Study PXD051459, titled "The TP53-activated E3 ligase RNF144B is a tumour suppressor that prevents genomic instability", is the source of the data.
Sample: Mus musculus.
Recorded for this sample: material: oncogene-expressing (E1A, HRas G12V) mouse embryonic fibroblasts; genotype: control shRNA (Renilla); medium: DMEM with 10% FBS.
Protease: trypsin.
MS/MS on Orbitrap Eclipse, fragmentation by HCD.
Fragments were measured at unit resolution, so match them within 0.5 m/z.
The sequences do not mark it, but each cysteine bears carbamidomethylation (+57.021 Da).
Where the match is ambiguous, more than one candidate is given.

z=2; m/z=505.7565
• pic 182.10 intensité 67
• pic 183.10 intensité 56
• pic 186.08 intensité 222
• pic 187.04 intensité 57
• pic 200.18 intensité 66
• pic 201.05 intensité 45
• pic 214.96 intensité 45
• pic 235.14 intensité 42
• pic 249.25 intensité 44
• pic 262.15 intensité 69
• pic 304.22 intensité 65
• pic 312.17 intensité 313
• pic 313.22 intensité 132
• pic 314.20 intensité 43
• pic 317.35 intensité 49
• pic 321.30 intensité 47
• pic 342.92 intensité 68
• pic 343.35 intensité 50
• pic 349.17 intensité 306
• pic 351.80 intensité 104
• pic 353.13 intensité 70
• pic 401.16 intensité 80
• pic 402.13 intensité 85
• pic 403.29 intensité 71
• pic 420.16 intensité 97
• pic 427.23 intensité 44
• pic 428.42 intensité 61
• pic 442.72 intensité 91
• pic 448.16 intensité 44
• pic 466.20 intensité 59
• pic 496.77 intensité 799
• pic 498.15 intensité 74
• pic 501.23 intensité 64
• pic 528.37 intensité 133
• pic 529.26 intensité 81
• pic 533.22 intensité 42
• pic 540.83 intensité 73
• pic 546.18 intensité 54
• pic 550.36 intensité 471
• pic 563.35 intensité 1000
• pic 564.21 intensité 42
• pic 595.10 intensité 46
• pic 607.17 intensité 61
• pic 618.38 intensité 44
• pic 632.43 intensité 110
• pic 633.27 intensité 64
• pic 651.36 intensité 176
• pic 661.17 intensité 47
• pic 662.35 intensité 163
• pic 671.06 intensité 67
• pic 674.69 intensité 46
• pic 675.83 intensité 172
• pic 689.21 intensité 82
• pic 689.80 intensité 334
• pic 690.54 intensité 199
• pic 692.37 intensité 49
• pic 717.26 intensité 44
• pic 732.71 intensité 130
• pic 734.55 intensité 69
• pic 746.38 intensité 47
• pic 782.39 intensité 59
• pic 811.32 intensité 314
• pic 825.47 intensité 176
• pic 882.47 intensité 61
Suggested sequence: ANYVPGAYR
Probability correct: 0.98
Modifications: none; Chemical formula: C46H67N13O13; Precursor mass error: +0.3 ppm; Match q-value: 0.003; Protein: PCNA-associated factor (Pclaf, Q9CQX4); Organism: Mus musculus; Observed mass: 1009.498 Da; Order taken from the database: A1-N2, G6-R9
Fragment matches: 563.35 y5 | 496.77 prec-H2O++ | 349.17 b3 | 186.08 b2 | 825.47 y7 | 662.35 y6 | 466.20 y4 | 564.21 y5 isotope